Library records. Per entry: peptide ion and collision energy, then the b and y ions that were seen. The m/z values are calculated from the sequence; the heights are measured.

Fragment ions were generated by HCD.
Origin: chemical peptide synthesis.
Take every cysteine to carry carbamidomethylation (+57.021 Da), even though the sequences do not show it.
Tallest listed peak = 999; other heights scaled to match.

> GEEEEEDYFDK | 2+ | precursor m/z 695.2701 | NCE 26
147.113|138 <y1>
187.071|999 <b2>
262.140|395 <y2>
316.114|339 <b3>
408.674|5 <y6++>
409.208|435 <y3>
445.157|156 <b4>
473.195|36 <y7++>
572.271|328 <y4>
574.199|89 <b5>
602.238|125 <y9++>
666.759|12 <y10++>
687.298|465 <y5>
703.242|42 <b6>
816.341|668 <y6>
818.269|37 <b7>
945.384|859 <y7>
981.332|42 <b8>
1074.426|682 <y8>
1128.400|24 <b9>
1203.469|583 <y9>
1243.427|15 <b10>

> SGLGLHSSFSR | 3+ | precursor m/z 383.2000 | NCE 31
145.061|158 <b2>
175.119|112 <y1>
258.145|9 <b3>
262.151|34 <y2>
315.166|10 <b4>
360.675|712 <y6++>
409.219|58 <y3>
417.217|52 <y7++>
445.728|221 <y8++>
496.251|259 <y4>
502.270|77 <y9++>
530.780|73 <y10++>
583.283|999 <y5>
720.342|404 <y6>
833.426|35 <y7>
886.442|6 <b9>
890.448|107 <y8>

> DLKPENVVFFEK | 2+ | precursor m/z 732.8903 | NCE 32
147.113|103 <y1>
229.118|36 <b2>
276.155|79 <y2>
357.213|23 <b3>
398.714|7 <b7++>
423.224|110 <y3>
448.248|6 <b8++>
454.266|11 <b4>
521.782|7 <b9++>
554.787|121 <y9++>
570.292|264 <y4>
583.309|6 <b5>
618.835|248 <y10++>
669.361|142 <y5>
675.377|26 <y11++>
697.352|14 <b6>
768.429|33 <y6>
796.420|46 <b7>
882.472|77 <y7>
895.488|44 <b8>
1011.515|64 <y8>
1042.557|34 <b9>
1108.567|999 <y9>
1189.625|10 <b10>
1236.662|33 <y10>
1318.668|5 <b11>